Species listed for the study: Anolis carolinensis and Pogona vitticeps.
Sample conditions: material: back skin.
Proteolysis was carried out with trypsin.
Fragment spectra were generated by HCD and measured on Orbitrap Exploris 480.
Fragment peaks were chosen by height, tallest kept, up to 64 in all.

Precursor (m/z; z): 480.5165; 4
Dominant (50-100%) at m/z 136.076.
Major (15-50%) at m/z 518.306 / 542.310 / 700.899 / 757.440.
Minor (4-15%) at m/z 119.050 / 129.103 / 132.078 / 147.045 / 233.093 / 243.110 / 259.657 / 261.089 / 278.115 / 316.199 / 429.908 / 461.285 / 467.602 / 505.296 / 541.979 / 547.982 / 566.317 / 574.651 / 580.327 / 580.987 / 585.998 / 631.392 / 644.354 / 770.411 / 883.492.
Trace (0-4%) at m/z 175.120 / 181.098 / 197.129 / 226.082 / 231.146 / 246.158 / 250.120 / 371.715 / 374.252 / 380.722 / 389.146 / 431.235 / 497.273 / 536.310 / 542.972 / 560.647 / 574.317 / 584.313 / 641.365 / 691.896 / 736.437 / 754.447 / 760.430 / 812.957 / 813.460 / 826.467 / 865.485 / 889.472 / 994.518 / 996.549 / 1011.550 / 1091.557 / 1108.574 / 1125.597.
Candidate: YNQLLRIEEELGSKAR, probability 99%
Monoisotopic mass: 1918.0272 Da; Cleavages seen: 13 of 15; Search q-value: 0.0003; Stretches of unproven order: R6-E8
Peak assignments:
| m/z | ion |
|---|---|
| 136.076 | immonium Y |
| 175.120 | y1 |
| 231.146 | y4++ |
| 243.110 | NQ internal |
| 246.158 | y2 |
| 250.120 | a2 |
| 259.657 | y5++ |
| 261.089 | b2-NH3 |
| 278.115 | b2 |
| 316.199 | y6++ |
| 371.715 | y7-H2O++ |
| 374.252 | y3 |
| 380.722 | y7++ |
| 389.146 | b3-NH3 |
| 429.908 | y11+++ |
| 461.285 | y4 |
| 467.602 | y12+++ |
| 505.296 | y13+++ |
| 518.306 | y5 |
| 547.982 | y14+++ |
| 585.998 | y15+++ |
| 631.392 | y6 |
| 644.354 | y11++ |
| 691.896 | y12-H2O++ |
| 700.899 | y12++ |
| 757.440 | y13++ |
| 760.430 | y7 |
| 812.957 | y14-NH3++ |
| 813.460 | y14-NH3++ isotope |
| 889.472 | y8 |